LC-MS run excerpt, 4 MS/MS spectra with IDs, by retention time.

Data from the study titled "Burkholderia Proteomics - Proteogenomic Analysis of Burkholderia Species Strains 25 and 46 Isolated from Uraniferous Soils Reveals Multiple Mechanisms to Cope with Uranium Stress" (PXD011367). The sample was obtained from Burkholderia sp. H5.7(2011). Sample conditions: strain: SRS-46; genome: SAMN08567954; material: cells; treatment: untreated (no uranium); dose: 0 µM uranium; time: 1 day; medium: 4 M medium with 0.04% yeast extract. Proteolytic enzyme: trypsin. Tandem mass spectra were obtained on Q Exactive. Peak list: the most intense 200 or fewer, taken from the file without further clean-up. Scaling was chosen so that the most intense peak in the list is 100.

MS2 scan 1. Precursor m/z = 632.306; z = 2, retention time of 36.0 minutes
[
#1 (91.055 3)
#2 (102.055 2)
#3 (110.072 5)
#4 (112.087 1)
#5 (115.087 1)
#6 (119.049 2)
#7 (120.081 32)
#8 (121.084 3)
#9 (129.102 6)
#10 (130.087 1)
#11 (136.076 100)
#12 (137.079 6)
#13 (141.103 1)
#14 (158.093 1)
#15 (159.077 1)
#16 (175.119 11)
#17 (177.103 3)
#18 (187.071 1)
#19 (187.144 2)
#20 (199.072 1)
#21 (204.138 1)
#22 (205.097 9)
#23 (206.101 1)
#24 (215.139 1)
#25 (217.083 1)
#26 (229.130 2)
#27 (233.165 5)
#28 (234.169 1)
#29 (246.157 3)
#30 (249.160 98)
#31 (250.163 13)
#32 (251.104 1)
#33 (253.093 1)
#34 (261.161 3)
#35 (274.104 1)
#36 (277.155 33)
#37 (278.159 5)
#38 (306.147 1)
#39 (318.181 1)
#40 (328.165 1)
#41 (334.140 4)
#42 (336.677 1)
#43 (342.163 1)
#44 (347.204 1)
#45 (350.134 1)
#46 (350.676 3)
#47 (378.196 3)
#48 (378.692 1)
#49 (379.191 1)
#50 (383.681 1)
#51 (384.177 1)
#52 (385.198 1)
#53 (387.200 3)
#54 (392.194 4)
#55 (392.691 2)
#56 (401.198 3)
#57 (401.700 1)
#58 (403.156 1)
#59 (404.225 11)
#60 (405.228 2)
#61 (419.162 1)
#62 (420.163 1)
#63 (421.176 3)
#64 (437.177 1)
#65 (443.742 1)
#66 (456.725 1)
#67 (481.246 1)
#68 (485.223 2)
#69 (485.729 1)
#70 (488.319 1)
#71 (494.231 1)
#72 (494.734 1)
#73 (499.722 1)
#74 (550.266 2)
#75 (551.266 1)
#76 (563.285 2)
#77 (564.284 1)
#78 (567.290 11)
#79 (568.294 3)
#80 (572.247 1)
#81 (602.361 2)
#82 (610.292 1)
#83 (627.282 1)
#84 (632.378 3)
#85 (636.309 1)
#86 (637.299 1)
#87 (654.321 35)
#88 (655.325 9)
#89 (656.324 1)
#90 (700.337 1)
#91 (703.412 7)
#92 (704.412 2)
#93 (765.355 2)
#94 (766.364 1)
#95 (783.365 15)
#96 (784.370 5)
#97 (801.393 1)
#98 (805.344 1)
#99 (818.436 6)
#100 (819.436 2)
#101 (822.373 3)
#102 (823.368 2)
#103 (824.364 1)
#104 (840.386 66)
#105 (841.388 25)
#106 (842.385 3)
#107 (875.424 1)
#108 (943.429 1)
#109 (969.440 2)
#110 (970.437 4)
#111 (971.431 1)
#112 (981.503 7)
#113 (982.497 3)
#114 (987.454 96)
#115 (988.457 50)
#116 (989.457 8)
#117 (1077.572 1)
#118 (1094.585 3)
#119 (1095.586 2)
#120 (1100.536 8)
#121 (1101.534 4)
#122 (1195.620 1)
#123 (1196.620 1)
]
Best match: YLFGESYGTAR
How sure: 99%
Modified residues: none
Formula: C58H82N14O18
Matched intensity: 87%
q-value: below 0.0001
Fragment ions: Imm-E (102.06), Imm-R-NH3 (112.09), Imm-F (120.08), Imm-F isotope (121.08), Imm-Y (136.08), Imm-Y isotope (137.08), y1-NH3 (158.09), int(GT) (159.08), y1 (175.12), int(FG-CO) (177.10), int(GE) (187.07), int(ES-H2O) (199.07), int(FG) (205.10), int(FG) isotope (206.10), int(ES) (217.08), y2-NH3 (229.13), int(LF-CO) (233.17), int(LF-CO) isotope (234.17), y2 (246.16), a2 (249.16), a2 isotope (250.16), int(SY) (251.10), int(LF) (261.16), int(GES) (274.10), b2 (277.16), b2 isotope (278.16), int(LFG) (318.18), int(FGE) (334.14), y3 (347.20), y4-NH3 (387.20), y4 (404.23), y4 isotope (405.23), int(FGES) (421.18), b4 (481.25), y9-H2O++ (485.22), y9-H2O++ isotope (485.73), y9++ (494.23), y9++ isotope (494.73), y5-NH3 (550.27), y5-NH3 isotope (551.27), y5 (567.29), y5 isotope (568.29), b5 (610.29), y6-H2O (636.31), y6-NH3 (637.30), y6 (654.32), y6 isotope (655.33), y6 2nd isotope (656.32), y7-H2O (765.36), y7-H2O isotope (766.36), y7 (783.37), y7 isotope (784.37), y8-H2O (822.37), y8 (840.39), y8 isotope (841.39), y8 2nd isotope (842.39), y9-H2O (969.44), y9 (987.45), y9 isotope (988.46), y9 2nd isotope (989.46), y10 (1100.54), y10 isotope (1101.53)
Further peaks fit a co-eluting peptide: KGYVDHTLYDTNSILR, charge 3, m/z 632.33; its peaks: y4 (488.32), b5 (563.29), y5 (602.36), b6 (700.34), y6 (703.41), b7 (801.39), y7 (818.44), y8 (981.50), y9 (1094.59)

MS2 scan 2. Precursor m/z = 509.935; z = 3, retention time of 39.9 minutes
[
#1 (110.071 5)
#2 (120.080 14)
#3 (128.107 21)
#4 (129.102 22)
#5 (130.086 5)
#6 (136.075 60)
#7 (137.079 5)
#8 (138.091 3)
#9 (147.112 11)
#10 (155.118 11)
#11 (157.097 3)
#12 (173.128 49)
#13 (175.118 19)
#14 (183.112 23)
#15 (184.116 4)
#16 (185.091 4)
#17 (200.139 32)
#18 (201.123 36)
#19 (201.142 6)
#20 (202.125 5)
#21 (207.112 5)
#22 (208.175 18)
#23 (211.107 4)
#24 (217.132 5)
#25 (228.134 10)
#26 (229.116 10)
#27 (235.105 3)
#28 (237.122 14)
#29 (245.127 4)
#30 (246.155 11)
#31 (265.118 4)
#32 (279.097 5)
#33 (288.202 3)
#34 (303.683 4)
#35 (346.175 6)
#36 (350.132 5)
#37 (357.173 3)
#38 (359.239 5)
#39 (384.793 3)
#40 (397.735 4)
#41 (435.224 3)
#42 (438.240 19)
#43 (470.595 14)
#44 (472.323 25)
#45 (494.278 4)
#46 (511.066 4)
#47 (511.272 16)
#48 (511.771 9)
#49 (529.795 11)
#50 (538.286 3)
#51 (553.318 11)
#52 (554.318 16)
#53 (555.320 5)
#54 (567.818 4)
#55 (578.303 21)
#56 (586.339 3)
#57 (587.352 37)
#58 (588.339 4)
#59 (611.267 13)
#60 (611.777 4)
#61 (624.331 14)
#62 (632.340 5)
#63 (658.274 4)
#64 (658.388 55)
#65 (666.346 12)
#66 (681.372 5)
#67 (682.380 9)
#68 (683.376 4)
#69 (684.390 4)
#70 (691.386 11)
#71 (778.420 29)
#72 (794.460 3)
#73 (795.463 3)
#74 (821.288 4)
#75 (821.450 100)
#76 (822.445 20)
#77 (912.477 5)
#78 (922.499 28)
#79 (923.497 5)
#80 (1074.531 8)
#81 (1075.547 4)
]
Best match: NLEVYDLQGLHAR
How sure: 95%
Modified residues: none
Formula: C67H106N20O21
Matched intensity: 17%
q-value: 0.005
Fragment ions: Imm-H (110.07), Imm-Y (136.08), Imm-Y isotope (137.08), y1 (175.12), a2 (200.14), a2 isotope (201.14), b2-NH3 (211.11), b2 (228.13), y2 (246.16), b3 (357.17), y7++ (397.74), y5 (553.32), y6 (681.37), y7 (794.46)

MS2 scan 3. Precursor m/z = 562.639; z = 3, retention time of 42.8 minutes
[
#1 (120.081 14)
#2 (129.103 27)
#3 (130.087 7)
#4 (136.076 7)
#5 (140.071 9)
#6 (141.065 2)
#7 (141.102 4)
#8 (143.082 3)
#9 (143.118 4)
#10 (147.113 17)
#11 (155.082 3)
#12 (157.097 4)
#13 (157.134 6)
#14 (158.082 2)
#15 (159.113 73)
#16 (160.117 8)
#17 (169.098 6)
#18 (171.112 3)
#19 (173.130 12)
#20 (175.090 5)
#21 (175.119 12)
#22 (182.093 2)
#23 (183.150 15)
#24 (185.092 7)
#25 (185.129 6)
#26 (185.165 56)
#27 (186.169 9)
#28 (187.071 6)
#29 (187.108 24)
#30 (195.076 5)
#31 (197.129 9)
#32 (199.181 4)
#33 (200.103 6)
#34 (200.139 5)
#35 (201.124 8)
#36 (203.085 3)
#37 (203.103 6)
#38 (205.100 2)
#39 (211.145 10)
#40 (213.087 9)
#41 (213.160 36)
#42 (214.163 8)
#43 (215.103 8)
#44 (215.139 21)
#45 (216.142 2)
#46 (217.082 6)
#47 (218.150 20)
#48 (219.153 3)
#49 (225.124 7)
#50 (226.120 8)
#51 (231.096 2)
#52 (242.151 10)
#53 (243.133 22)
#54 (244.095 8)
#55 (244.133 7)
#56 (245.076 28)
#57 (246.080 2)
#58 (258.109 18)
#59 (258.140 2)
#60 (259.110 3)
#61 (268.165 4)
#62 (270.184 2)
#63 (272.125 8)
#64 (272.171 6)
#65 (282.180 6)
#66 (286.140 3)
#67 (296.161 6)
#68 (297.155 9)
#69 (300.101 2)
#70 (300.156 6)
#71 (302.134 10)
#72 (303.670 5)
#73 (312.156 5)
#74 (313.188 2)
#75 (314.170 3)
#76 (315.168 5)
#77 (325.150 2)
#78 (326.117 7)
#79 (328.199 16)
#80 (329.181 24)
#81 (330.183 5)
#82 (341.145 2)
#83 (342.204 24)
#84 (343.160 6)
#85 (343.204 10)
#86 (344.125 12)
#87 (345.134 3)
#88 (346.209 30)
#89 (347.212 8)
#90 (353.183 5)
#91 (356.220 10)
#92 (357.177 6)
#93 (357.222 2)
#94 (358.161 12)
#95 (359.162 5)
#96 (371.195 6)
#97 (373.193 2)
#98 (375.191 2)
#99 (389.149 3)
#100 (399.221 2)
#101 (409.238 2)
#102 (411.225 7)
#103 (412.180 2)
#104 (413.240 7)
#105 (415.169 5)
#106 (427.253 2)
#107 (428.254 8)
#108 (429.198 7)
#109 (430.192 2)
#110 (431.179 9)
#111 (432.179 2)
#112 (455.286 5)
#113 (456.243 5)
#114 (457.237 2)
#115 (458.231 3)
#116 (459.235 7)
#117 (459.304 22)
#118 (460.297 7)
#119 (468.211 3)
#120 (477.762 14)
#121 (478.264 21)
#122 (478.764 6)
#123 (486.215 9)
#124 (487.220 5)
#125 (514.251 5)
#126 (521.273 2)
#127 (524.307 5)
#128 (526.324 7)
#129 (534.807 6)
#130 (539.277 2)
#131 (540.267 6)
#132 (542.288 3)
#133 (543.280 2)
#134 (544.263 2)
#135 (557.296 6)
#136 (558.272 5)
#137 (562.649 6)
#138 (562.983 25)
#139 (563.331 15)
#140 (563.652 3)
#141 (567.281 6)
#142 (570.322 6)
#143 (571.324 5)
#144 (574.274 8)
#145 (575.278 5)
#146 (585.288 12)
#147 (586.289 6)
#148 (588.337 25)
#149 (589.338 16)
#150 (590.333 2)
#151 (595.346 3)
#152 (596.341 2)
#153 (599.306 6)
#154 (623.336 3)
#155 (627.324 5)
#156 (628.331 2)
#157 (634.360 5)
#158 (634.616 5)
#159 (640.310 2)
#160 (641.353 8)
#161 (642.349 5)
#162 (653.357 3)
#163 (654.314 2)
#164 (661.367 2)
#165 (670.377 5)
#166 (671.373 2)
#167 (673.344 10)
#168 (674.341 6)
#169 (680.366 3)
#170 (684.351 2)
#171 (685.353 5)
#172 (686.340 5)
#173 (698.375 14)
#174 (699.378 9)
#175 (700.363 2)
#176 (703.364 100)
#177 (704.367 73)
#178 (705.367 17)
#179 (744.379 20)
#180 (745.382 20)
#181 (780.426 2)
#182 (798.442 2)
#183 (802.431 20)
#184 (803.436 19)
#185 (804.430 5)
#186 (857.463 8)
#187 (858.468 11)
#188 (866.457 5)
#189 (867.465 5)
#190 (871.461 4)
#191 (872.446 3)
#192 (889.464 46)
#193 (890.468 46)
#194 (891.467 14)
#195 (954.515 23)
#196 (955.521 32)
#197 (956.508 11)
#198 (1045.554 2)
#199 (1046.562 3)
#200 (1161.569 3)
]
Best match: VIELADGVSVDEIQAK
How sure: 99%
Modified residues: none
Formula: C73H124N18O27
Matched intensity: 47%
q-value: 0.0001
Fragment ions: y1-H2O (129.10), y1-NH3 (130.09), y1 (147.11), a2 (185.17), a2 isotope (186.17), y2-H2O (200.14), y2-NH3 (201.12), b2 (213.16), b2 isotope (214.16), y2 (218.15), y2 isotope (219.15), int(ADG) (244.10), int(DGV) (272.13), int(ELA-H2O) (296.16), int(LAD) (300.16), int(SVD) (302.13), int(IQA) (313.19), int(ELA) (314.17), y3-H2O (328.20), y3-NH3 (329.18), y3-NH3 isotope (330.18), b3 (342.20), int(ADGV) (343.16), b3 isotope (343.20), y3 (346.21), y3 isotope (347.21), int(EIQ-H2O) (353.18), int(IEL) (356.22), int(LADG) (357.18), int(IEL) isotope (357.22), int(DEI) (358.16), int(DEI) isotope (359.16), int(EIQ) (371.20), int(IELA) (427.25), int(ELAD) (429.20), int(SVDE) (431.18), int(SVDE) isotope (432.18), b4 (455.29), b5 (526.32), y5-H2O (570.32), y5 (588.34), y5 isotope (589.34), b6-H2O (623.34), b6 (641.35), a7 (670.38), b7-H2O (680.37), y6-H2O (685.35), y6-NH3 (686.34), b7 (698.38), b7 isotope (699.38), y6 (703.36), y6 isotope (704.37), y6 2nd isotope (705.37), y7 (802.43), y7 isotope (803.44), b9-H2O (866.46), b9-H2O isotope (867.47), y8-H2O (871.46), y8-NH3 (872.45), y8 (889.46), y8 isotope (890.47), y8 2nd isotope (891.47), y10 (1045.55)

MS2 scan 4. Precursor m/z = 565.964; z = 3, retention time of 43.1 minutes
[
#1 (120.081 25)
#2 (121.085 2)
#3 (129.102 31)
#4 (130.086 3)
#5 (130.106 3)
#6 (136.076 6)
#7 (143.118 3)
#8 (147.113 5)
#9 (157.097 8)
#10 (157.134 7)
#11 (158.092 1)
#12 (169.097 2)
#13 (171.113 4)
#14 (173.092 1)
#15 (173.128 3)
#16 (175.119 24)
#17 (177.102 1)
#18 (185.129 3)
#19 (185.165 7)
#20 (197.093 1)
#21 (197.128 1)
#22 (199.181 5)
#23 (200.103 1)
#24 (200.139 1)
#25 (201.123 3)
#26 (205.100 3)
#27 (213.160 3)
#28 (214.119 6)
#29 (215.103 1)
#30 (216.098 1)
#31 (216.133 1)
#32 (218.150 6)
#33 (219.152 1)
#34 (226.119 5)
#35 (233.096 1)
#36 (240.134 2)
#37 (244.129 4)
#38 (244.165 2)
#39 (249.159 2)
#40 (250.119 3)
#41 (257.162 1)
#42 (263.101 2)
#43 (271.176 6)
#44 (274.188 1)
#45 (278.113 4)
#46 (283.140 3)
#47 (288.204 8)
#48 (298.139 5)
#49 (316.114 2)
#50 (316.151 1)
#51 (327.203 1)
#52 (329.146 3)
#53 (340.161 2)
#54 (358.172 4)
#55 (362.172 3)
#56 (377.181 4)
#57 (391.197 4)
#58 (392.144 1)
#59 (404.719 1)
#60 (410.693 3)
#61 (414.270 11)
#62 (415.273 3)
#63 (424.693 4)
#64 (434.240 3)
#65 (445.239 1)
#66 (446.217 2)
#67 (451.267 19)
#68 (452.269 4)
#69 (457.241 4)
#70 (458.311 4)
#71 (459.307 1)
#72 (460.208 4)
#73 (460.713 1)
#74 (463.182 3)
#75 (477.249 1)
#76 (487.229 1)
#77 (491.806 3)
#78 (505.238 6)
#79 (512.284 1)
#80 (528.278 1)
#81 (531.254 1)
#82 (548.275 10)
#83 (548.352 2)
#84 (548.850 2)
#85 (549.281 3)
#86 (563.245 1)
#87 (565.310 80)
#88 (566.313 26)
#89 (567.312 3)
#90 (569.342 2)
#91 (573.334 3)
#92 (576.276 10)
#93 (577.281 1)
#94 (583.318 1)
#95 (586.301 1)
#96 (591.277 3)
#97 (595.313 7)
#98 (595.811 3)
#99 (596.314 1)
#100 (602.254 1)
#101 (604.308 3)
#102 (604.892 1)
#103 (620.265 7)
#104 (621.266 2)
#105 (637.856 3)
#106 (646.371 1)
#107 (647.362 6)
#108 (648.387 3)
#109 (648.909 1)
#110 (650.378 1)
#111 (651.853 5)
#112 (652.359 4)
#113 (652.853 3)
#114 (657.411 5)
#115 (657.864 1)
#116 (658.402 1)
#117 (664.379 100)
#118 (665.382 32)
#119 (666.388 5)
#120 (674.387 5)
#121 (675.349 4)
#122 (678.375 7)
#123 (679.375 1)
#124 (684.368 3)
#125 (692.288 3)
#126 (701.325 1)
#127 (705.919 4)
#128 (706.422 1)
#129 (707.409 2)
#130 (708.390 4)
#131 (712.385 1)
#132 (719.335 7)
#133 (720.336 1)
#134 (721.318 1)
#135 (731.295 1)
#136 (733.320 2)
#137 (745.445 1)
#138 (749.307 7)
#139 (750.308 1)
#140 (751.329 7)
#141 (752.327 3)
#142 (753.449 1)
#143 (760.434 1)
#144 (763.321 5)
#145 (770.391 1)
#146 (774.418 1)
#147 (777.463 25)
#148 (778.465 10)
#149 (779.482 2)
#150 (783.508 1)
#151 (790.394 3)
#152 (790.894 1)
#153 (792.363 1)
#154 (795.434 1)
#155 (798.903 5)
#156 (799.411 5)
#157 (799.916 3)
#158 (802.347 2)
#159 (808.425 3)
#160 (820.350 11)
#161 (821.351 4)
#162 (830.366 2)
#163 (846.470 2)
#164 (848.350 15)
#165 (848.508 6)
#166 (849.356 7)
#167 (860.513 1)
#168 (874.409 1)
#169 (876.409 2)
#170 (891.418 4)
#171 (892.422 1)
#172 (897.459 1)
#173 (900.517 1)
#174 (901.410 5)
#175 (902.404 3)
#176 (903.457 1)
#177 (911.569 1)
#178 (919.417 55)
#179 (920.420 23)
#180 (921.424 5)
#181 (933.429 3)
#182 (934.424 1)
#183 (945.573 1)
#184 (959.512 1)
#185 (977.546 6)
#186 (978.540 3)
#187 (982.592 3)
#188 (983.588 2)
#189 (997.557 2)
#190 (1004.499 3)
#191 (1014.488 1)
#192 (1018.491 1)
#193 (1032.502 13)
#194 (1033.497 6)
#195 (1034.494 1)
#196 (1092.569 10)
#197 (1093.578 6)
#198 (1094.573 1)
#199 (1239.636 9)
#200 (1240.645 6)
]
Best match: VGGDKFDEAIVNYIR
How sure: 99%
Modified residues: none
Formula: C76H118N20O24
Matched intensity: 56%
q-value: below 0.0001
Fragment ions: Imm-F (120.08), Imm-F isotope (121.09), a2 (129.10), a2 isotope (130.11), Imm-Y (136.08), b2 (157.10), int(AI-CO) (157.13), y1-NH3 (158.09), y1 (175.12), int(AI) (185.13), int(IV-CO) (185.17), int(IV) (213.16), b3 (214.12), int(DK-CO) (216.13), int(DK) (244.13), int(NY-CO) (250.12), int(FD) (263.10), y2-NH3 (271.18), int(NY) (278.11), y2 (288.20), int(DEA) (316.11), int(IVN) (327.20), b4 (329.15), int(GGDK) (358.17), int(VNY) (377.18), int(DKF) (391.20), int(FDE) (392.14), b8++ (424.69), y3-NH3 (434.24), y3 (451.27), y3 isotope (452.27), b5 (457.24), b9++ (460.21), b9++ isotope (460.71), int(FDEA) (463.18), b6-H2O (586.30), b6 (604.31), y5 (664.38), y5 isotope (665.38), y5 2nd isotope (666.39), y11++ (684.37), b7-H2O (701.33), b7 (719.34), b7 isotope (720.34), y6-NH3 (760.43), y13++ (770.39), y6 (777.46), y6 isotope (778.47), y14-NH3++ (790.39), y14-NH3++ isotope (790.89), y14++ (798.90), y14++ isotope (799.41), y14++ 2nd isotope (799.92), b8-H2O (830.37), y7 (848.51), a9 (891.42), a9 isotope (892.42), b9-H2O (901.41), b9 (919.42), b9 isotope (920.42), b9 2nd isotope (921.42), y8 (977.55), b10-H2O (1014.49), b10 (1032.50), b10 isotope (1033.50), b10 2nd isotope (1034.49), y9 (1092.57), y9 isotope (1093.58), y9 2nd isotope (1094.57), y10 (1239.64), y10 isotope (1240.65)